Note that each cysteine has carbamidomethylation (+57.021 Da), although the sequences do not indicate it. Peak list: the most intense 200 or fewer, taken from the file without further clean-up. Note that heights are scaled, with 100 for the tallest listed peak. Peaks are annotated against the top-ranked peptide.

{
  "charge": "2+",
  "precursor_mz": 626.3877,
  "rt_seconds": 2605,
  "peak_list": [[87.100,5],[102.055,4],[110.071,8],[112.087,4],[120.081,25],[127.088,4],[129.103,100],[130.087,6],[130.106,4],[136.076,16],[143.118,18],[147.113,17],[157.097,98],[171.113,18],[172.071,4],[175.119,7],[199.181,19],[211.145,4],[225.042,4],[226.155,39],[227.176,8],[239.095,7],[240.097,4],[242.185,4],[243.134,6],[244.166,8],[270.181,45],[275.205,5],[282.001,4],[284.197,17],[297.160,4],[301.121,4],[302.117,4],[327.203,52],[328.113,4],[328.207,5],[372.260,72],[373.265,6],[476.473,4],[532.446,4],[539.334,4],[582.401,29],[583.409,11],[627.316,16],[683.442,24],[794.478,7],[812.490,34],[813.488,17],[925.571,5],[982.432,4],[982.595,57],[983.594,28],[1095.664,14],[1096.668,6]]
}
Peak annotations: y_1 at 147.113, y_2 at 275.205, y_3 at 372.260, y_5 at 582.401, y_6 at 683.442, y_7 at 812.490, y_8 at 925.571, y_9 at 982.595, b_1 at 157.097, b_2 at 270.181, b_3 at 327.203, y_1-NH3 at 130.087, y_7-H2O at 794.478, y_10-H2O^2 at 539.334, a_1 at 129.103, a_2 at 242.185, int LG-CO at 143.118, int LG at 171.113, int PL at 211.145, int PK at 226.155, int IE at 243.134, int LGI at 284.197, imm. E at 102.055, a_1+i at 130.106, b_3+i at 328.207, y_3+i at 373.265, y_5+i at 583.409, y_7+i at 813.488, y_9+i at 983.594
Interpretation: [+43.0058]-LLGIETPLPKK 0.99
PTMs: carbamylation on the N-terminus
Precursor error: +0.8 ppm
Explained intensity: 80%
Bonds covered: 9 of 10
Organism: Homo sapiens

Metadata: Material from Homo sapiens was analysed. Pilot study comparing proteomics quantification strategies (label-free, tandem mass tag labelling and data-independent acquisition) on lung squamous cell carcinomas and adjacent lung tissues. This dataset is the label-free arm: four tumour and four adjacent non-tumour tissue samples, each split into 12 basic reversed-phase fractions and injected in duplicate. Sample details: material: lung tissue; clinical group: lung squamous cell carcinoma tumor; method: label-free LC-MS/MS, Q Exactive, basic reversed-phase fractionation; fraction: bRPLC fraction 07. The digestion used trypsin. Fragmentation technique: HCD.